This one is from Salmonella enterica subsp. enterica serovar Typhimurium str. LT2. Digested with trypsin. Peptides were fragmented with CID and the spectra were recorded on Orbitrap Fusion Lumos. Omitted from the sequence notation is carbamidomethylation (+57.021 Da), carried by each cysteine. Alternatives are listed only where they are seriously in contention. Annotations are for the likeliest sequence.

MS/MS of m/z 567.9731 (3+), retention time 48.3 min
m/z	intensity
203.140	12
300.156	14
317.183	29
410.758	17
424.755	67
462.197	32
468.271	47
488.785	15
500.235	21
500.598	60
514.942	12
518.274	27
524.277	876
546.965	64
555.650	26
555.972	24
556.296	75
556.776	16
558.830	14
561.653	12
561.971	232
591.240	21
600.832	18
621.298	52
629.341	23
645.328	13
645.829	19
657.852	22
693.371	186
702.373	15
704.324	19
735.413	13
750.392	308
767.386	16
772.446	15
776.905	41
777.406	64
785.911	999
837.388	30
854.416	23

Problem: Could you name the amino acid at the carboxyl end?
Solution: Leucine or isoleucine, symbol L/I.

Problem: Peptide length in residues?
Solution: 18 residues long.

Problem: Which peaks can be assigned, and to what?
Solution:
203.140,y2
317.183,y3
767.386,y9
854.416,y10
735.413,b7
424.755,b8++
468.271,b9++
600.832,b12++
629.341,b13++
657.852,b14++
693.371,b15++
750.392,b16++
785.911,b17++
300.156,y3-NH3
837.388,y10-NH3
518.274,b5-NH3
776.905,b17-H2O++
561.971,prec-H2O+++
777.406,b17-H2O++ isotope

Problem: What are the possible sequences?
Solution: GQHVISLLSGHAGGANAL
Match confidence: 99%

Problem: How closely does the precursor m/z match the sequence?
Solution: The calculated m/z equals 567.9725; accordingly, the error equals +1.0 ppm.

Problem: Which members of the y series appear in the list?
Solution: y2, y3, y9 and y10.

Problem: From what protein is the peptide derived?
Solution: Cobalt-precorrin-5A hydrolase (cbiG, Q05631, Salmonella typhimurium), residues 98 to 115; it is shared, with other genes numbering 7.

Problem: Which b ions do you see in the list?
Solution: b7, b8, b9, b12, b13, b14, b15, b16 and b17.